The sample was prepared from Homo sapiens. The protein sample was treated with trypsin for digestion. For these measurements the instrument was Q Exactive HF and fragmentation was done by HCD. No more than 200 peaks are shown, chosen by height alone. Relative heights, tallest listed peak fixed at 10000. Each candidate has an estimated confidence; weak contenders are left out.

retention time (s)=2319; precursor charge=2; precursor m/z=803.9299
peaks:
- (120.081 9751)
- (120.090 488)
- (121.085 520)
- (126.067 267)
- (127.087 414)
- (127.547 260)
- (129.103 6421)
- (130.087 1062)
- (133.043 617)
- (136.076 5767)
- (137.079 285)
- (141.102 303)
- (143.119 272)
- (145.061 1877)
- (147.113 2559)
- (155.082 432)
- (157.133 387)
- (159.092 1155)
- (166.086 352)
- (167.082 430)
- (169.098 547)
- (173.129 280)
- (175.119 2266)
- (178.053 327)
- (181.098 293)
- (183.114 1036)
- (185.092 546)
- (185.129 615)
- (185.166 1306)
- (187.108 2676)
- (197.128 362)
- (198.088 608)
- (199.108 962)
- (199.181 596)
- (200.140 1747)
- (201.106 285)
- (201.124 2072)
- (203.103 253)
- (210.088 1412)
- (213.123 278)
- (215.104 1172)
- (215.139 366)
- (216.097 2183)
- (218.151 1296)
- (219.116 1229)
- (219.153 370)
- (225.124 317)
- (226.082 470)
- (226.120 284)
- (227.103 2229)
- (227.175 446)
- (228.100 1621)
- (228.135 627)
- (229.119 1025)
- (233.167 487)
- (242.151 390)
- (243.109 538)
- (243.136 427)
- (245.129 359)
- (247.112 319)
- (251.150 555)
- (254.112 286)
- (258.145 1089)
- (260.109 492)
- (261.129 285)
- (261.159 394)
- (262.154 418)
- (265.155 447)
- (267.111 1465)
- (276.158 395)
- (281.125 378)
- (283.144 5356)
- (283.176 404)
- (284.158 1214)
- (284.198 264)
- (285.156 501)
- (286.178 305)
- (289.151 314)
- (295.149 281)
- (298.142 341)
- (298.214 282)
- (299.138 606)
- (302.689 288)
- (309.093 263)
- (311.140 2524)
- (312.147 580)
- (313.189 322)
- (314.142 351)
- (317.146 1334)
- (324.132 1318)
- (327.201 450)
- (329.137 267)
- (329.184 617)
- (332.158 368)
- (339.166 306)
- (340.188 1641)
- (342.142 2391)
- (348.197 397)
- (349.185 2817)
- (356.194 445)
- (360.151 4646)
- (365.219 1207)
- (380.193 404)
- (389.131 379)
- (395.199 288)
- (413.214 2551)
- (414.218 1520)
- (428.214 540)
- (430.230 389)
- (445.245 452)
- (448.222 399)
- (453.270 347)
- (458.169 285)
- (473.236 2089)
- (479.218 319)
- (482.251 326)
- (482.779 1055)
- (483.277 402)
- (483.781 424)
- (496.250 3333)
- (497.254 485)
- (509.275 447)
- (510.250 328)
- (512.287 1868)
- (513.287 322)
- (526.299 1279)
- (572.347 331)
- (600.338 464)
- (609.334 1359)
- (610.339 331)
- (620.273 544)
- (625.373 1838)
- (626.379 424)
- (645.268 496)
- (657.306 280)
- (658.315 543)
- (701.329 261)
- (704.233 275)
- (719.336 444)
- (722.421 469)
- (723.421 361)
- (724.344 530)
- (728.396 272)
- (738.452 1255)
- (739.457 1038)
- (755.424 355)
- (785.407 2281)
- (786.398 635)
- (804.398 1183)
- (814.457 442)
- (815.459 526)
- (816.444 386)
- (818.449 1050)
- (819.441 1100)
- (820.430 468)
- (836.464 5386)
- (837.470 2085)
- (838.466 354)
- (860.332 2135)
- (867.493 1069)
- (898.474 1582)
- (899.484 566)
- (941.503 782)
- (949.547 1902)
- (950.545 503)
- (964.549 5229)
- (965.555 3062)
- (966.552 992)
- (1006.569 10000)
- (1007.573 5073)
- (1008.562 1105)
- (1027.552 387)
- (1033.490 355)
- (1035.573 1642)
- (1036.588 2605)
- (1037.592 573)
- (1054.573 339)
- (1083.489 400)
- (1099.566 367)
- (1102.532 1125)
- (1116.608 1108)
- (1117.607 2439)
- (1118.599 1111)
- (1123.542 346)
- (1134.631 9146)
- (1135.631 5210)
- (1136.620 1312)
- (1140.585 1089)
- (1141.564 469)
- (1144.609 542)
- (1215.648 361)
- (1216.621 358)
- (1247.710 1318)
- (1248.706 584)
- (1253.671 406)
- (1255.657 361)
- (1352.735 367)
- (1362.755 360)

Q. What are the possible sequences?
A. [+43.0058]-TTNIQGINLLFSSR
Reliability: fairly confident, 90%

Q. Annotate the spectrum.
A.
y1	175.119
y2	262.154
y3	349.185
y4	496.250
y5	609.334
y6	722.421
y7	836.464
y8	949.547
y9	1006.569
y10	1134.631
y11	1247.710
b1	145.061
b3	360.151
b4	473.236
b6	658.315
y7-18	818.449
y7-17	819.441
y10-18	1116.608
y10-17	1117.607
b2-18	228.100
b3-18	342.142
a3	332.158
int(GIN)	285.156
int(TNI)	329.184
int(NIQ)	356.194
int(NIQG)	413.214
immonium F	120.081
immonium F 13C	121.085
int(NIQG) 13C	414.218
y4 13C	497.254
y5 13C	610.339
y6 13C	723.421
y7 13C	837.470
y7 13C2	838.466
y8 13C	950.545
y9 13C	1007.573
y10 13C	1135.631
y11 13C	1248.706

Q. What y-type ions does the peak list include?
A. y1, y2, y3, y4, y5, y6, y7, y8, y9, y10 and y11.

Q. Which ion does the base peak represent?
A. Ion: y9. m/z: 1006.569. Corresponds to the last 9 residues (GINLLFSSR), charge 1+.

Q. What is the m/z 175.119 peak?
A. The identity of the m/z 175.119 peak is y1: the last residue (R), charge 1+.

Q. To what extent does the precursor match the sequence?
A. The theoretical value, m/z 803.9310, yields a relative error of -1.4 ppm.